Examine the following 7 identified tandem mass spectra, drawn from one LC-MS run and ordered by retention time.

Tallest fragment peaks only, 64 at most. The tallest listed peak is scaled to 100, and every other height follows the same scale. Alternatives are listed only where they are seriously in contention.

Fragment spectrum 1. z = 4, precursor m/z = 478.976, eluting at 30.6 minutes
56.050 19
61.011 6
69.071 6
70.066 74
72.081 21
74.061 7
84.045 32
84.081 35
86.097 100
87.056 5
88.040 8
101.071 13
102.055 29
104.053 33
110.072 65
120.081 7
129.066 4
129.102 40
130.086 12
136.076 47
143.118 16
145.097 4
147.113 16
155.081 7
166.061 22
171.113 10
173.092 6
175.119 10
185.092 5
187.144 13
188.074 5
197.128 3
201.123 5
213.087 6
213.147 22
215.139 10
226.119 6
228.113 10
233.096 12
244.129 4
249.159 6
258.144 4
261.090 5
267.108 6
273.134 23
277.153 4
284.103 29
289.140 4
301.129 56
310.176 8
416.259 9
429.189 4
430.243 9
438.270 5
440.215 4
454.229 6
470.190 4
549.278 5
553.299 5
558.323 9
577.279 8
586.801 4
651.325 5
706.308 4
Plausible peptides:
1. YHPDLNHEPGAEDKYK: 90%
Cleavages seen: 6 of 15; Species: Fructobacillus tropaeoli; Neutral mass: 1911.875 Da
Matched peaks: y1 (147.113), y1(2+) (74.061), y2 (310.176), y3 (438.270), y4 (553.299), y4(2+) (277.153), y8(2+) (454.229), b2 (301.129), y1-H2O (129.102), y1-NH3 (130.086), a2 (273.134), internal GA-CO (101.071), internal GA (129.066), internal PG (155.081), internal PD-CO (185.092), internal PD (213.087), internal PGA (226.119), internal DK (244.129), internal HE (267.108), internal PDLN (440.215), internal PGAED (470.190), immonium P (70.066), immonium E-H2O (84.045), immonium K-NH3 (84.081), immonium L/I (86.097), immonium N (87.056), immonium D (88.040), immonium E (102.055), immonium H (110.072), immonium Y (136.076)

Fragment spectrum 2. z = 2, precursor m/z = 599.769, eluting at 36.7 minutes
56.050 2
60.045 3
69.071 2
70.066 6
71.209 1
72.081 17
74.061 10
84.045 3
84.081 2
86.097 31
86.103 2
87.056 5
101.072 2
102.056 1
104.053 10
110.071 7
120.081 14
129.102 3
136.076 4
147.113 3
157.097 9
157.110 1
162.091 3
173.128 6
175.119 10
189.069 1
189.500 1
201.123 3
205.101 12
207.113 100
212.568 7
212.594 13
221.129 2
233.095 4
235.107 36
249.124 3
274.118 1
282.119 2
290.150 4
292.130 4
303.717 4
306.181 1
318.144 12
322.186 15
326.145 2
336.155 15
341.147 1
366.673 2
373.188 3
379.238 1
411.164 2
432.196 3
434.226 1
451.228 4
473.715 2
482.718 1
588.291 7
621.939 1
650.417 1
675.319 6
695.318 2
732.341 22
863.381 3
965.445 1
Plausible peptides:
1. SFTMGSHEFR: 99%
Cleavages seen: 8 of 9; Neutral mass: 1197.523 Da
Matched peaks: y1 (175.119), y2 (322.186), y3 (451.228), y4 (588.291), y5 (675.319), y6 (732.341), y6(2+) (366.673), y7 (863.381), y7(2+) (432.196), y8(2+) (482.718), b2 (235.107), b3 (336.155), y1-H2O (157.110), y8-H2O(2+) (473.715), b3-H2O (318.144), a1 (60.045), a2 (207.113), internal MG (189.069), internal TM-CO (205.101), internal FT-CO (221.129), internal TM (233.095), internal FT (249.124), internal GSH (282.119), internal GSHE (411.164), immonium T (74.061), immonium E-H2O (84.045), immonium E (102.056), immonium M (104.053), immonium H (110.071), immonium F (120.081)

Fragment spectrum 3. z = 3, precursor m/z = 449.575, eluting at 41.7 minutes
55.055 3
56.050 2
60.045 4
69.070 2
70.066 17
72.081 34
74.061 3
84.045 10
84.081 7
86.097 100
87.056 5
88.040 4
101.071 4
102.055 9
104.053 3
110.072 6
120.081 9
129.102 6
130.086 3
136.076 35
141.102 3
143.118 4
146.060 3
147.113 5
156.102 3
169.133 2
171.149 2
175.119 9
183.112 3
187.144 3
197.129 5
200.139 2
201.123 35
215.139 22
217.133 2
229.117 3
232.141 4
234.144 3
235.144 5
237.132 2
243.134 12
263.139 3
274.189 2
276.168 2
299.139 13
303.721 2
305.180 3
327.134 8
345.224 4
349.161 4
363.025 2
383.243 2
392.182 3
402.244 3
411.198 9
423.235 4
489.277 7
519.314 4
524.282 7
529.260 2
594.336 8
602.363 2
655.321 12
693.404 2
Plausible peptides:
1. DIYYVVPNHVK: 98%
Cleavages seen: 6 of 10; Neutral mass: 1345.703 Da
Matched peaks: y1 (147.113), y1(2+) (74.061), y3 (383.243), y5 (594.336), y6 (693.404), b2 (229.117), b3 (392.182), y1-H2O (129.102), y1-NH3 (130.086), a1 (88.040), a2 (201.123), internal VP-CO (169.133), internal VP (197.129), internal YV-CO (235.144), internal HV (237.132), internal YV (263.139), internal YY-CO (299.139), internal YY (327.134), internal PNH (349.161), immonium P (70.066), immonium V (72.081), immonium K-NH3 (84.081), immonium L/I (86.097), immonium N (87.056), immonium H (110.072), immonium Y (136.076)

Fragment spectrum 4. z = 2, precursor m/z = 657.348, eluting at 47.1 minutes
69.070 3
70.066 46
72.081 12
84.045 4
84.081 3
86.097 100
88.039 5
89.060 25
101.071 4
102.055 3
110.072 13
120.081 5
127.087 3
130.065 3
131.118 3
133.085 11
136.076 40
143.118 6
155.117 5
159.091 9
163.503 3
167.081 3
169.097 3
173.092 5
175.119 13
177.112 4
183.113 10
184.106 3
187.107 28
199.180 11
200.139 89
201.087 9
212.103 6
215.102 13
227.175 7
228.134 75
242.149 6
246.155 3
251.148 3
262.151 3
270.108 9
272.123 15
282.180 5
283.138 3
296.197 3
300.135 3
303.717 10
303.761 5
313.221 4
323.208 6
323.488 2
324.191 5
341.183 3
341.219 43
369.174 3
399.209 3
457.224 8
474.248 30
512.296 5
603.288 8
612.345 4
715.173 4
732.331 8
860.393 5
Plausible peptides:
1. NLILQEEPMAR: 99%
Cleavages seen: 8 of 10; Neutral mass: 1312.681 Da
Matched peaks: y1 (175.119), y2 (246.155), y4 (474.248), y5 (603.288), y6 (732.331), y7 (860.393), b2 (228.134), b3 (341.219), y4-NH3 (457.224), b3-H2O (323.208), b3-NH3 (324.191), a2 (200.139), a3 (313.221), internal LI-CO (199.180), internal LI (227.175), internal LQ (242.149), internal PMA (300.135), immonium P (70.066), immonium E-H2O (84.045), immonium L/I (86.097), immonium Q (101.071), immonium E (102.055)

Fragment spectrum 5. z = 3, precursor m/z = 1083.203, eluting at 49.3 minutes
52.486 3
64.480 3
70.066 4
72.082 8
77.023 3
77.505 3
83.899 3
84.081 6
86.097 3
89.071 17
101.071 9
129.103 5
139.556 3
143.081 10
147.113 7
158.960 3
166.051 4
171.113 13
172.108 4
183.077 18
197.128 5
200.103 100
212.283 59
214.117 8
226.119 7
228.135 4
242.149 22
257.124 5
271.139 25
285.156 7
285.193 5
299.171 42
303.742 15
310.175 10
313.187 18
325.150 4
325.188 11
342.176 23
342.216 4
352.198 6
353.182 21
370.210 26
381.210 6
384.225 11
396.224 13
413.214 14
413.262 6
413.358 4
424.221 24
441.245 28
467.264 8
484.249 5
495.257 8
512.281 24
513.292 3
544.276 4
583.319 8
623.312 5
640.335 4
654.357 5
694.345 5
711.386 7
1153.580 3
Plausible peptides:
1. AQVAAAQAAVAANPDASDELNSKDPLANYAYK: 90%
Cleavages seen: 11 of 31; Neutral mass: 3246.587 Da
Matched peaks: y1 (147.113), y2 (310.175), y3 (381.210), y4 (544.276), b2 (200.103), b3 (299.171), b4 (370.210), b5 (441.245), b6 (512.281), b7 (640.335), b8 (711.386), y1-H2O (129.103), y7-NH3(2+) (413.214), b2-NH3 (183.077), b4-H2O (352.198), b4-NH3 (353.182), b5-NH3 (424.221), b6-NH3 (495.257), b7-NH3 (623.312), b8-NH3 (694.345), a2 (172.108), internal AA (143.081), internal VA (171.113), internal AAA (214.117), internal QV (228.135), internal VAA (242.149), internal AAN (257.124), internal AAQ (271.139), internal VAAA (313.187), internal AAAQ (342.176), internal PLAN (396.224), immonium P (70.066), immonium V (72.082), immonium K-NH3 (84.081), immonium L/I (86.097), immonium Q (101.071)

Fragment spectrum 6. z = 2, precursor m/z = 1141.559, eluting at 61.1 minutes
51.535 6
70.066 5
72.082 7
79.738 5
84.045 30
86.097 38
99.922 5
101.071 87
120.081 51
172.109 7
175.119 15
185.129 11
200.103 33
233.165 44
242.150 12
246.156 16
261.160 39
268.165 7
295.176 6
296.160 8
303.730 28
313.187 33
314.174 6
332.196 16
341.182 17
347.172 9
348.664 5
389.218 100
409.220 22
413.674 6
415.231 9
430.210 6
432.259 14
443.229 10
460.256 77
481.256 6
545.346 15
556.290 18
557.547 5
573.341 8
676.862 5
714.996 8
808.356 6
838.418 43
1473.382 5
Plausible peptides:
1. FLQAIEDGDQDVLPGQFYAR: 90%
Cleavages seen: 9 of 19; Species: Fructobacillus tropaeoli; Neutral mass: 2281.103 Da
Matched peaks: y1 (175.119), y2 (246.156), y3 (409.220), y4 (556.290), y7 (838.418), b2 (261.160), b3 (389.218), b4 (460.256), b5 (573.341), b4-NH3 (443.229), a2 (233.165), a4 (432.259), a5 (545.346), internal QA-CO (172.109), internal AI (185.129), internal QA (200.103), internal LQ (242.150), internal LPG (268.165), internal AIE-H2O (296.160), internal LQA (313.187), internal AIE (314.174), internal PGQF (430.210), immonium P (70.066), immonium V (72.082), immonium E-H2O (84.045), immonium L/I (86.097), immonium Q (101.071), immonium F (120.081)

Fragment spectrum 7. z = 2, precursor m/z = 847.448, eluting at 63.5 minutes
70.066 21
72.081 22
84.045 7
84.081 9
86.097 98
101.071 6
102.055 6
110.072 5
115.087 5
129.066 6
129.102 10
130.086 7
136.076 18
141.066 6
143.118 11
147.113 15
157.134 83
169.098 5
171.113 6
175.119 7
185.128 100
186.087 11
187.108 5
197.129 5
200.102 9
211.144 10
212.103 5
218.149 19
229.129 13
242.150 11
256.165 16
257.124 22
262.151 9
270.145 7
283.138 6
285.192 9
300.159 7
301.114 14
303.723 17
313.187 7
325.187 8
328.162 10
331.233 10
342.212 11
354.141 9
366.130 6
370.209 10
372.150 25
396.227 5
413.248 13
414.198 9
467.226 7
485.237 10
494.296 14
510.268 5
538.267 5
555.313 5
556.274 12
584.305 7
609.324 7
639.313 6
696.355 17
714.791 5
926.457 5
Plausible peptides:
1. ALAGGADLVMVSDYLAK: 99%
Cleavages seen: 12 of 16; Neutral mass: 1692.881 Da
Matched peaks: y1 (147.113), y2 (218.149), y3 (331.233), y4 (494.296), y5 (609.324), y6 (696.355), y8 (926.457), b2 (185.128), b3 (256.165), b4 (313.187), b5 (370.209), b7 (556.274), y1-H2O (129.102), y1-NH3 (130.086), b7-H2O (538.267), a2 (157.134), a4 (285.192), a5 (342.212), internal AG-CO (101.071), internal AG (129.066), internal VS-H2O (169.098), internal AGG (186.087), internal VS (187.108), internal LAG (242.150), internal AGGA (257.124), internal GGAD (301.114), internal SDY (366.130), immonium V (72.081), immonium K-NH3 (84.081), immonium L/I (86.097), immonium Y (136.076)

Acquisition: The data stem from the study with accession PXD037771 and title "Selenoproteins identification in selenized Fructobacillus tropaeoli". Sample organism: Fructobacillus tropaeoli. The study examines how the lactic acid bacterium Fructobacillus tropaeoli CRL 2034 makes selenoproteins. Cells were grown with 0 or 5 ppm selenium, and their cell-free extracts were separated by size-exclusion chromatography with selenium detection by ICP-MS. The main selenium peak was then digested and analysed by shotgun proteomics. The sample: strain: CRL 2034; material: cell-free extract; medium: MRSf; time: 24 h growth; extract: size-exclusion chromatography selenium peak fraction, trypsin digest. Peptides were produced with trypsin as the protease. MS instrument: Q Exactive HF | fragmentation: HCD.